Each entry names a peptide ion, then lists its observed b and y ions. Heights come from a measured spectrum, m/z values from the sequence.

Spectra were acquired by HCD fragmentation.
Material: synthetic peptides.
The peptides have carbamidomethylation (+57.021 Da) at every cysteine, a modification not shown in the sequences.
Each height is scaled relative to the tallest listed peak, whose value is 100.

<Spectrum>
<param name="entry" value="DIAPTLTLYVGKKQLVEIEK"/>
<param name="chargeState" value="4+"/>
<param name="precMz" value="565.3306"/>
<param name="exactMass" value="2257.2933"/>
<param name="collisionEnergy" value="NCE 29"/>
<mz>147.113 229.118 276.155 300.155 389.239 424.262 429.750 478.617 493.798 518.282 549.994 586.356 587.689 611.340 617.350 621.371 635.890 653.722 677.401 712.388 717.422 730.435 773.964 824.488 858.493 881.030 931.554 980.080 986.588 1171.704</mz>
<int>8.1 44.0 1.7 9.1 1.6 1.2 1.4 2.4 1.9 3.8 1.7 10.2 2.5 1.6 3.0 6.5 10.5 100.0 60.3 2.1 18.9 2.0 8.7 20.7 2.5 15.3 21.8 2.1 2.3 1.5</int>
<ion>"y1" "b2" "y2" "b3" "y3" "y11^3+" "y7^2+" "y12^3+" "y8^2+" "y4" "y14^3+" "y10^2+" "y15^3+" "b6" "y5" "y16^3+" "y11^2+" "y17^3+" "y18^3+" "b7" "y12^2+" "y6" "y13^2+" "y14^2+" "y7" "y15^2+" "y16^2+" "y17^2+" "y8" "y10"</ion>
</Spectrum>

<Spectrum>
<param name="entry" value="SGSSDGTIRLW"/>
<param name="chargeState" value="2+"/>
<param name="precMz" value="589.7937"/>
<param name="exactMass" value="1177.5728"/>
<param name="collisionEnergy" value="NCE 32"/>
<mz>145.061 205.097 232.093 318.181 319.125 430.735 431.207 434.152 474.282 487.749 517.767 587.366 592.221 688.414 745.436 860.462 947.495 974.490 1034.526 1091.548</mz>
<int>32.5 18.8 20.3 9.1 2.2 0.5 1.8 5.0 28.1 1.1 0.6 33.1 0.9 23.5 100.0 66.9 53.7 6.9 16.1 3.8</int>
<ion>"b2" "y1" "b3" "y2" "b4" "y7^2+" "b9^2+" "b5" "y3" "b10^2+" "y9^2+" "y4" "b7" "y5" "y6" "y7" "y8" "b10" "y9" "y10"</ion>
</Spectrum>

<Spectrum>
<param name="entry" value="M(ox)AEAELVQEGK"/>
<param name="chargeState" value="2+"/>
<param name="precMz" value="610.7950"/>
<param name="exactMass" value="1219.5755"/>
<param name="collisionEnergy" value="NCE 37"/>
<mz>147.113 204.134 219.080 333.177 348.122 419.159 461.235 548.202 560.304 661.286 673.388 802.430 873.468 1002.510 1073.547</mz>
<int>16.1 51.7 100.0 46.5 58.3 10.1 55.4 6.2 56.6 5.0 47.9 28.4 44.8 24.5 9.1</int>
<ion>"y1" "y2" "b2" "y3" "b3" "b4" "y4" "b5" "y5" "b6" "y6" "y7" "y8" "y9" "y10"</ion>
</Spectrum>

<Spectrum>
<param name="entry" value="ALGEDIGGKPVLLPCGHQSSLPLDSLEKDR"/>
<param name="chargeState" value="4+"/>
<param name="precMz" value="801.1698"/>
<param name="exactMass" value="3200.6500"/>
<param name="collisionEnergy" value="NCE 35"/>
<mz>175.119 185.128 242.150 290.146 371.193 374.203 418.241 431.717 469.751 486.219 488.259 536.785 542.281 547.283 575.827 593.327 599.304 646.983 656.325 660.367 680.359 744.389 747.400 755.395 812.918 841.429 841.441 862.427 921.444 938.494 944.496 965.496 969.971 975.511 1006.517 1026.513 1037.563 1065.554 1072.563 1083.055 1150.647 1181.115 1185.647 1263.731 1272.679 1273.673 1359.711 1487.770 1938.934</mz>
<int>60.3 48.8 26.9 10.5 10.2 11.3 31.2 10.1 3.1 22.4 4.8 56.5 5.2 43.1 3.7 3.5 11.9 13.9 6.4 17.0 3.8 5.1 69.5 6.2 10.9 19.2 19.2 58.6 11.2 5.7 10.0 6.0 88.0 24.0 14.1 19.3 7.0 5.5 100.0 6.2 10.4 29.1 15.2 10.8 15.7 8.6 27.0 14.6 5.7</int>
<ion>"y1" "b2" "b3" "y2" "b4" "y6^2+" "y3" "y7^2+" "b10^2+" "b5" "y8^2+" "y9^2+" "y14^3+" "y4" "b12^2+" "y10^2+" "b6" "y17^3+" "b7" "y5" "y12^2+" "y13^2+" "y6" "y20^3+" "y14^2+" "y15^2+" "b9" "y7" "y16^2+" "b10" "y26^3+" "b19^2+" "y17^2+" "y8" "y28^3+" "y18^2+" "b11" "b21^2+" "y9" "y19^2+" "b12" "y21^2+" "y10" "b13" "y11" "y23^2+" "y12" "y13" "y17"</ion>
</Spectrum>

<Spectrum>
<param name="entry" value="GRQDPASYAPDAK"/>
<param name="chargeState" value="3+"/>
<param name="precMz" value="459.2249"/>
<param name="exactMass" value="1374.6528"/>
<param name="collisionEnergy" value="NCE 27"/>
<mz>147.113 218.150 277.638 313.156 356.672 376.185 430.230 438.204 457.215 501.267 554.268 625.305 664.330 712.337 751.362</mz>
<int>55.3 56.3 30.1 50.7 28.9 12.8 100.0 15.1 87.8 75.2 26.0 51.7 57.3 31.6 83.4</int>
<ion>"y1" "y2" "b5^2+" "b6^2+" "b7^2+" "y7^2+" "y4" "b8^2+" "b4" "y5" "b5" "b6" "y6" "b7" "y7"</ion>
</Spectrum>

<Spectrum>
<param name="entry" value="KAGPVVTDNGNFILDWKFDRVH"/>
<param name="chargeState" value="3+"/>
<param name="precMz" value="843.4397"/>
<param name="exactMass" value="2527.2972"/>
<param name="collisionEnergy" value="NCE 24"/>
<mz>156.077 200.139 255.145 411.246 453.282 494.262 527.270 551.775 552.350 600.804 608.317 673.342 768.425 771.402 801.437 880.947 938.460 987.516 988.984 1038.519 1053.532 1059.536 1102.543 1136.579 1165.090 1187.121 1200.601 1200.608 1215.627</mz>
<int>100.0 7.0 11.2 18.6 8.5 69.5 8.2 15.1 16.5 21.8 15.1 38.1 15.6 11.0 25.4 29.6 12.7 14.5 41.5 20.9 8.0 13.3 16.6 8.3 18.7 28.9 22.7 22.7 14.5</int>
<ion>"y1" "b2" "y2" "y3" "b5" "y7^2+" "b11^2+" "y8^2+" "b6" "b12^2+" "y9^2+" "y5" "b8" "b15^2+" "y6" "y14^2+" "y15^2+" "y7" "y16^2+" "y17^2+" "b11" "b19^2+" "y8" "y19^2+" "y20^2+" "b21^2+" "b12" "y21^2+" "y9"</ion>
</Spectrum>

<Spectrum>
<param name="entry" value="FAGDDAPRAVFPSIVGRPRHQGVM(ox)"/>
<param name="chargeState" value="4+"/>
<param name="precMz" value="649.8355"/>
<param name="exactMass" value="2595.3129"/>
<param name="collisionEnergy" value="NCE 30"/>
<mz>166.053 219.113 265.122 276.134 391.161 415.693 450.202 451.212 483.930 500.746 506.188 527.272 532.952 574.280 576.806 587.261 633.348 674.039 676.864 697.718 716.380 725.391 736.060 759.066 772.399 774.403 793.410 798.925 811.096 817.089 840.414 848.459 883.978 1000.485 1147.553</mz>
<int>3.3 21.4 0.3 1.7 1.2 0.2 0.2 0.5 2.2 0.8 0.4 0.2 0.4 0.2 0.4 0.5 0.6 2.1 1.2 9.6 0.6 6.3 11.4 0.3 25.0 4.9 100.0 1.4 3.5 52.2 0.6 0.3 0.5 0.6 0.8</int>
<ion>"y1" "b2" "y2" "b3" "b4" "b8^2+" "y4" "b9^2+" "y13^3+" "b10^2+" "b5" "y9^2+" "y14^3+" "b11^2+" "y10^2+" "y5" "y11^2+" "y18^3+" "y12^2+" "y19^3+" "b20^3+" "y13^2+" "y20^3+" "b21^3+" "b15^2+" "y21^3+" "y22^3+" "y14^2+" "b23^3+" "y23^3+" "y7" "y15^2+" "y16^2+" "b10" "b11"</ion>
</Spectrum>

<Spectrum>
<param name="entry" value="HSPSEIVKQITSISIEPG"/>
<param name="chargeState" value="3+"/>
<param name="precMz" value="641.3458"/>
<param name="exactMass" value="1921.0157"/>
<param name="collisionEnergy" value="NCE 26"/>
<mz>173.092 225.098 302.135 610.835 654.351 710.893 750.378 754.409 810.951 875.473</mz>
<int>100.0 14.1 4.8 3.4 7.1 5.3 13.3 12.0 4.5 30.5</int>
<ion>"y2" "b2" "y3" "b11^2+" "b12^2+" "b13^2+" "b7" "b14^2+" "b15^2+" "b16^2+"</ion>
</Spectrum>

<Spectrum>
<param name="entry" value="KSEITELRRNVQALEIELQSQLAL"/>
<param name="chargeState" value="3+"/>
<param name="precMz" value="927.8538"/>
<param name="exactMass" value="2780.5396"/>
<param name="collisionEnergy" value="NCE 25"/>
<mz>132.102 203.139 316.223 614.344 659.372 884.489 941.031 1005.553 1062.095 1126.124 1169.640 1233.669 1290.211 1325.730 1327.230</mz>
<int>4.2 11.0 9.4 3.0 3.6 100.0 3.5 14.1 18.9 22.2 13.7 24.1 4.8 3.7 4.0</int>
<ion>"y1" "y2" "y3" "b10^2+" "y6" "b15^2+" "b16^2+" "b17^2+" "b18^2+" "b19^2+" "b20^2+" "b21^2+" "b22^2+" "b23^2+" "y23^2+"</ion>
</Spectrum>

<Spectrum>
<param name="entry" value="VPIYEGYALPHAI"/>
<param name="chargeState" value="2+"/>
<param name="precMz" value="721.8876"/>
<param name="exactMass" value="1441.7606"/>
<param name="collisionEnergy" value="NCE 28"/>
<mz>132.102 197.128 203.139 310.213 340.198 437.251 473.276 550.335 567.285 602.318 620.822 623.827 656.340 659.340 672.353 784.435 822.403 841.457 893.440 970.499 1006.524 1103.577 1133.563 1246.647 1343.699</mz>
<int>0.7 47.8 2.5 25.3 12.9 100.0 15.5 16.7 1.9 17.6 47.6 1.6 33.3 3.7 96.6 6.7 4.7 32.5 13.3 24.1 17.2 2.0 44.2 17.9 3.9</int>
<ion>"y1" "b2" "y2" "b3" "y3" "y4" "b4" "y5" "y10^2+" "b5" "b11^2+" "y11^2+" "b12^2+" "b6" "y12^2+" "y7" "b7" "y8" "b8" "y9" "b9" "b10" "y10" "y11" "y12"</ion>
</Spectrum>

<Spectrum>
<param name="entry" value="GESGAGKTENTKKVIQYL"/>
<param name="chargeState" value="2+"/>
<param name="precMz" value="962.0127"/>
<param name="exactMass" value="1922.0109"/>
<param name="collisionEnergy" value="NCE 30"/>
<mz>132.102 187.071 274.103 295.165 402.162 423.224 459.183 536.308 587.278 644.828 688.326 694.362 732.925 750.904 761.435 763.471 796.954 814.934 817.369 825.465 868.981 896.465 931.412 1032.459 1106.657 1160.554 1235.699 1288.649 1336.747 1387.718 1500.802 1521.864</mz>
<int>16.2 13.3 5.4 15.3 15.7 18.2 6.4 8.9 13.4 20.7 14.3 40.6 7.6 65.6 17.7 14.4 9.6 100.0 10.7 8.8 31.1 73.4 8.3 12.8 9.7 20.3 7.2 16.7 21.3 20.8 36.5 7.0</int>
<ion>"y1" "b2" "b3" "y2" "b5" "y3" "b6" "y4" "b7" "b13^2+" "b8" "b14^2+" "y12^2+" "b15^2+" "y13^2+" "y6" "y14^2+" "b16^2+" "b9" "y15^2+" "y16^2+" "b17^2+" "b10" "b11" "y9" "b12" "y10" "b13" "y11" "b14" "b15" "y13"</ion>
</Spectrum>

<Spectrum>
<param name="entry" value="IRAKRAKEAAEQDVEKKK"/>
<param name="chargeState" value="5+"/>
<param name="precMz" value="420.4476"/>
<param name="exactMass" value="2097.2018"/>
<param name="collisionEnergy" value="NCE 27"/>
<mz>147.113 202.155 266.676 275.208 275.524 316.211 318.538 342.217 365.896 373.724 403.303 408.911 412.783 437.753 451.597 477.304 489.939 502.275 512.822 522.962 532.345 537.793 548.341 573.312 612.862 676.891 734.405 746.441 783.939</mz>
<int>9.6 3.0 1.7 7.3 3.9 46.1 11.4 25.3 26.0 2.3 8.8 19.6 13.0 8.9 13.7 10.9 100.0 19.0 13.1 3.7 22.6 17.2 11.4 6.1 16.8 3.7 9.9 1.8 1.8</int>
<ion>"y1" "y3^2+" "y4^2+" "y2" "b7^3+" "y5^2+" "b8^3+" "b9^3+" "b10^3+" "y6^2+" "y3" "b11^3+" "b7^2+" "y7^2+" "b12^3+" "b8^2+" "b13^3+" "y8^2+" "b9^2+" "b14^3+" "y4" "y9^2+" "b10^2+" "y10^2+" "b11^2+" "b12^2+" "b13^2+" "y6" "b14^2+"</ion>
</Spectrum>

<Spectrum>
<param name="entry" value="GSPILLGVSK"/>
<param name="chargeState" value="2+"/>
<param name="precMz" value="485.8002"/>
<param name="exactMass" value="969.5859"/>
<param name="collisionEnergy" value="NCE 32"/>
<mz>145.061 147.113 234.145 242.114 333.213 355.198 365.247 390.235 413.773 457.289 468.282 503.319 581.366 616.403 729.487 826.540</mz>
<int>9.6 10.2 19.8 5.1 3.7 2.9 0.5 24.9 97.9 0.5 3.0 30.7 1.7 100.0 35.5 21.9</int>
<ion>"b2" "y1" "y2" "b3" "y3" "b4" "y7^2+" "y4" "y8^2+" "y9^2+" "b5" "y5" "b6" "y6" "y7" "y8"</ion>
</Spectrum>